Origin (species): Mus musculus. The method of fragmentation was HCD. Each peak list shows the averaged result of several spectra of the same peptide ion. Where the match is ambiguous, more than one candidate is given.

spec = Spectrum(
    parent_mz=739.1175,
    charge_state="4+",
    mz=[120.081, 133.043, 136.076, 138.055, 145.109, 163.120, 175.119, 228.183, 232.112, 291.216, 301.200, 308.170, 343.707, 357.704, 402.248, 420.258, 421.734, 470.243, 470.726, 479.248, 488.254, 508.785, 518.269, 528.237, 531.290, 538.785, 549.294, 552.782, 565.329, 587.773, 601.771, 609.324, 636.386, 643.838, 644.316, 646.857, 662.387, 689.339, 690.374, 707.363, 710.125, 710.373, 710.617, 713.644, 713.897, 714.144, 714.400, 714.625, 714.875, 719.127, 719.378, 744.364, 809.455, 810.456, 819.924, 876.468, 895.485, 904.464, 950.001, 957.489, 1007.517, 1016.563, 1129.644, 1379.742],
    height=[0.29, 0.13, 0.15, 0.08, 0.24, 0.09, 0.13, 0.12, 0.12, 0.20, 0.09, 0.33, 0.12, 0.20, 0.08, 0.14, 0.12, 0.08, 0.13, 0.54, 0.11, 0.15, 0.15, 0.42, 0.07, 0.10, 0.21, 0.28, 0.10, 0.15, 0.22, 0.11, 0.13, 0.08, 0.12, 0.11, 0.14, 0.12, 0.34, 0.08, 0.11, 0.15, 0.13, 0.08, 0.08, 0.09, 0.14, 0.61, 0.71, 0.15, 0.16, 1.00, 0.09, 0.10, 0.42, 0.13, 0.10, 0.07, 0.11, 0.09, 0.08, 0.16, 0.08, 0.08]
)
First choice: [+144.1021]-ASRSS[+79.9663]VQDFIC[+57.0215]VSYLK[+144.1021]PEQQSR, probability 40% / [+144.1021]-AS[+79.9663]RSSVQDFIC[+57.0215]VSYLK[+144.1021]PEQQSR, probability 30% / [+144.1021]-ASRS[+79.9663]SVQDFIC[+57.0215]VSYLK[+144.1021]PEQQSR, probability 25%
The site of the modification is ambiguous.
From protein: Ras and Rab interactor 3 (Rin3, P59729)
Position in protein: 868-889
Ion assignments for the first candidate: 744.364 is y6; 714.875 is precursor-H3PO4⁴⁺+i; 714.625 is precursor-H3PO4⁴⁺; 479.248 is b8-H3PO4²⁺; 819.924 is y12²⁺; 528.237 is b8²⁺; 690.374 is y10²⁺; 308.170 is b5-H3PO4²⁺; 120.081 is immonium F; 552.782 is b9-H3PO4²⁺; 145.109 is tag ion; 601.771 is b9²⁺; 357.704 is b6-H3PO4²⁺; 1016.563 is y7; 136.076 is immonium Y; 518.269 is y4; 508.785 is y7²⁺; 714.400 is b6-H3PO4; 470.726 is b7²⁺; 133.043 is immonium C(cam); 636.386 is internal SYLK[+144.1021]; 175.119 is y1; 876.468 is y13²⁺; 421.734 is b7-H3PO4²⁺; 689.339 is b11-H3PO4²⁺; 646.857 is y9²⁺; 609.324 is b10-H3PO4²⁺; 950.001 is y14²⁺; 565.329 is y8²⁺; 957.489 is b8-H3PO4; 1129.644 is y8; 1007.517 is y15²⁺; 1379.742 is y10